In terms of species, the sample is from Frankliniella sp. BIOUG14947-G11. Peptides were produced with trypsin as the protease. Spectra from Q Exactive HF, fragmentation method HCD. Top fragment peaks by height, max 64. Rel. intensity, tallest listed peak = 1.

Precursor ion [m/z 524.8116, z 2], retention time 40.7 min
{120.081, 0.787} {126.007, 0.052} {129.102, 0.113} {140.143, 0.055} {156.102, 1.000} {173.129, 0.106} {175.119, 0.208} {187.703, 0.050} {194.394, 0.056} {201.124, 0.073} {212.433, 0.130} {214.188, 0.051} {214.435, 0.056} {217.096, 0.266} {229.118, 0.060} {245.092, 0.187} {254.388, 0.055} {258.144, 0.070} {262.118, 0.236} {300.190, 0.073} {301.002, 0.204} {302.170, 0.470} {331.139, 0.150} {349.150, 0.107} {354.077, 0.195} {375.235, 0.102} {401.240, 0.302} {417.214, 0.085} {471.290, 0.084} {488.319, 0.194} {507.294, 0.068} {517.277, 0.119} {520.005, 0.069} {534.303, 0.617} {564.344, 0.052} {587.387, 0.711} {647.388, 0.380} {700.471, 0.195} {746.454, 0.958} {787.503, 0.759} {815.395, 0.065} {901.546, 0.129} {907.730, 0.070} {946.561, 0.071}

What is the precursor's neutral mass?
1047.609 Da, found by subtracting 1.00728 from the m/z and multiplying the difference by 2.

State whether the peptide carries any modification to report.
Yes, as follows: lactylation on K7.

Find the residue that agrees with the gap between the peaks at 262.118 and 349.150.
Observed 87.032, residue mass 87.032, matched to serine (S).

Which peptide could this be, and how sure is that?
#1 FNSIVLK[Lactyl]R (prob. 90%)

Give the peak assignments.
120.081 -> imm F | 175.119 -> y1 | 245.092 -> b2-NH3 | 262.118 -> b2 | 300.190 -> int(SIV) | 331.139 -> b3-H2O | 349.150 -> b3 | 375.235 -> y2 | 471.290 -> y3-NH3 | 488.319 -> y3 | 587.387 -> y4 | 700.471 -> y5 | 787.503 -> y6 | 901.546 -> y7

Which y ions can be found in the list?
y1, y2, y3, y4, y5, y6 and y7.